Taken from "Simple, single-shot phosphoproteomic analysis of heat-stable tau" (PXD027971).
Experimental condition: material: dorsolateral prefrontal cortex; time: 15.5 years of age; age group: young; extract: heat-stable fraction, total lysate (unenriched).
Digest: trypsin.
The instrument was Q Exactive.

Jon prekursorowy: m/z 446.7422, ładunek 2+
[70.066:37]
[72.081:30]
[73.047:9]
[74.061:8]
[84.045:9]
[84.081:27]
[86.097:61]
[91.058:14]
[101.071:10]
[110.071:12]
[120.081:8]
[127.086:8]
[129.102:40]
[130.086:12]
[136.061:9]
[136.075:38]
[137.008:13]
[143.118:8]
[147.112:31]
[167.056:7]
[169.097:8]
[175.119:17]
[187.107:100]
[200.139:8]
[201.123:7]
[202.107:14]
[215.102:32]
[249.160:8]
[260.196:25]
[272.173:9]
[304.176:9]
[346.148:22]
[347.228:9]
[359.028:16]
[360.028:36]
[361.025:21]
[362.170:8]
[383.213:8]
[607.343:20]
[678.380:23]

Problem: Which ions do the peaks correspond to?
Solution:
ion	m/z
immonium P	70.066
immonium V	72.081
immonium T	74.061
immonium K-17	84.081
y1-18	129.102
y1-17	130.086
immonium Y	136.075
y1	147.112
internal-AP	169.097
a2	187.107
internal-TV	201.123
b2	215.102
y5^2	304.176
y3	347.228
internal-PYT	362.170
y5	607.343
y6	678.380

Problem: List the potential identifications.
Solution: DVAPYTVK (0.99)

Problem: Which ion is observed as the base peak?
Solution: That's a2 at m/z 187.107, in other words the first 2 residues (DV), charge 1+, minus CO.

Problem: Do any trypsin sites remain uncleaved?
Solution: None were missed.

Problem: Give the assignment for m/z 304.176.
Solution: Ion: y5^2. m/z: 304.176. Corresponds to the last 5 residues (PYTVK), charge 2+.

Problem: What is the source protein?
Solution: Microtubule-associated protein (MAP4, F7BEU8, Macaca mulatta), residues 474 to 481; it is shared, with other genes numbering 2.